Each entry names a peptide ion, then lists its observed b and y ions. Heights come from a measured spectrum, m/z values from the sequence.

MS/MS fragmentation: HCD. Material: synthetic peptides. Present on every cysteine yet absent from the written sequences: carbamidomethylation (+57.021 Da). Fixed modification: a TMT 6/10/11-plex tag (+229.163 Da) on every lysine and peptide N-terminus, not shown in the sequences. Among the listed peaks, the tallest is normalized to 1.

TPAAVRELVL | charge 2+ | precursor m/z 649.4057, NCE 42
132.1019 [0.05] [y1]
231.1703 [0.25] [y2]
331.2179 [1.00] [b1]
413.2608 [0.22] [b6^2+]
428.2707 [0.04] [b2]
477.7821 [0.17] [b7^2+]
499.3078 [0.22] [b3]
534.3242 [0.10] [b8^2+]
570.3448 [0.68] [b4]
583.8584 [0.05] [b9^2+]
629.3981 [0.05] [y5]
669.4133 [0.20] [b5]
728.4665 [0.03] [y6]
799.5036 [0.05] [y7]
870.5407 [0.06] [y8]
967.5935 [0.54] [y9]

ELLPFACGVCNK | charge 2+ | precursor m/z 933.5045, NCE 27
359.2128 [0.18] [b1]
376.2757 [0.06] [y1]
472.2969 [0.35] [b2]
490.3187 [0.04] [y2]
585.3809 [1.00] [b3]
641.3177 [0.12] [y9^2+]
650.3493 [0.09] [y3]
682.4337 [0.02] [b4]
697.8597 [0.03] [y10^2+]
749.4177 [0.01] [y4]
806.4392 [0.05] [y5]
829.5021 [0.04] [b5]
900.5392 [0.05] [b6]
966.4698 [0.06] [y6]
1037.5070 [0.04] [y7]
1060.5698 [0.02] [b7]
1184.5753 [0.01] [y8]
1216.6598 [0.01] [b9]
1281.6282 [0.26] [y9]
1394.7122 [0.03] [y10]
1507.7963 [0.01] [y11]

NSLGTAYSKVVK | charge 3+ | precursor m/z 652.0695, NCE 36
344.2131 [0.33] [b1]
376.2757 [1.00] [y1]
431.2452 [0.33] [b2]
475.3441 [0.33] [y2]
509.8549 [0.17] [y5^2+]
544.3292 [0.17] [b3]
574.4125 [0.17] [y3]
591.3865 [0.17] [y6^2+]
690.8980 [0.33] [b9^2+]
705.9397 [0.33] [y9^2+]
740.4322 [0.33] [b10^2+]
762.4817 [0.17] [y10^2+]
773.4355 [0.17] [b6]
789.9664 [0.17] [b11^2+]
805.9977 [0.33] [y11^2+]

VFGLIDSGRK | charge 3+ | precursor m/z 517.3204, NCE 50
266.6920 [0.02] [y2^2+]
295.2028 [0.04] [y3^2+]
329.2386 [0.79] [b1]
338.7188 [0.69] [y4^2+]
376.2757 [0.75] [y1]
396.2323 [0.02] [y5^2+]
476.3070 [0.37] [b2]
509.3163 [0.01] [y7^2+]
533.3285 [1.00] [b3]
537.8271 [0.03] [y8^2+]
589.3983 [0.01] [y3]
611.3613 [0.05] [y9^2+]
646.4125 [0.33] [b4]
676.4304 [0.12] [y4]
759.4966 [0.03] [b5]
791.4573 [0.03] [y5]
874.5236 [0.06] [b6]
904.5413 [0.02] [y6]
1018.5771 [0.01] [b8]
1074.6469 [0.03] [y8]
1221.7153 [0.02] [y9]

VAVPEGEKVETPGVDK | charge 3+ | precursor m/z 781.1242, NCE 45
246.1550 [0.02] [y2^2+]
329.2386 [0.67] [b1]
376.2757 [0.46] [y1]
400.2757 [1.00] [b2]
491.3027 [0.10] [y2]
499.3441 [0.36] [b3]
590.3711 [0.03] [y3]
634.8843 [0.03] [b8^2+]
647.3926 [0.06] [y4]
684.4186 [0.01] [b9^2+]
715.9346 [0.01] [y9^2+]
725.4395 [0.03] [b5]
744.4453 [0.31] [y5]
748.9399 [0.02] [b10^2+]
782.4610 [0.02] [b6]
845.4930 [0.07] [y6]
873.4879 [0.02] [y12^2+]
911.5035 [0.03] [b7]
922.0143 [0.02] [y13^2+]
971.5485 [0.02] [y14^2+]
974.5356 [0.04] [y7]
1073.6040 [0.03] [y8]